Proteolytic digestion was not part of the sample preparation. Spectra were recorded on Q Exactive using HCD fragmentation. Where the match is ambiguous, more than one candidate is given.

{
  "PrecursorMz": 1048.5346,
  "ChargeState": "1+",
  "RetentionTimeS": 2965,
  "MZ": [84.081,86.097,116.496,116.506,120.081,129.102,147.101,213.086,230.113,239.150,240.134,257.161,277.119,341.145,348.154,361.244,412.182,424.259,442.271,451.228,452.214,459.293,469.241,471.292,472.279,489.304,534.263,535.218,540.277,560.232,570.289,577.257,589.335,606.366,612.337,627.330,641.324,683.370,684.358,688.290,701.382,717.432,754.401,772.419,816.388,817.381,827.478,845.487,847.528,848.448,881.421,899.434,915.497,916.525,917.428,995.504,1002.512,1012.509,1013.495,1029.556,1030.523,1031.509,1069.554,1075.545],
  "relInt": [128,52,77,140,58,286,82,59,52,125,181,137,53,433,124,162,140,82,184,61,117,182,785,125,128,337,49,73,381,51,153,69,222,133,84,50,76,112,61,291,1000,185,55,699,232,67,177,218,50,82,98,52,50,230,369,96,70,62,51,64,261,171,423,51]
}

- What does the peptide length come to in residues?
  It has 9 residues.

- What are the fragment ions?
  y(3) 361.244
y(4) 489.304
y(6) 701.382
y(7) 772.419
b(2) 277.119
b(3) 348.154
b(5) 560.232
b(6) 688.290
b(7) 816.388
b(8) 917.428
y(4)-H2O 471.292
y(4)-NH3 472.279
y(6)-H2O 683.370
y(6)-NH3 684.358
y(7)-H2O 754.401
b(8)-H2O 899.434
precursor-H2O 1030.523
precursor-NH3 1031.509
internal-PD 213.086
internal-QK 257.161
internal-PDQ 341.145
internal-APDQ 412.182
internal-PDQK 469.241
internal-PDQKT 570.289
K-NH3 immonium 84.081
L/I immonium 86.097
F immonium 120.081

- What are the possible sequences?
  FEAPDQKTL - 99%

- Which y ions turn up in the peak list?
  y3, y4, y6 and y7.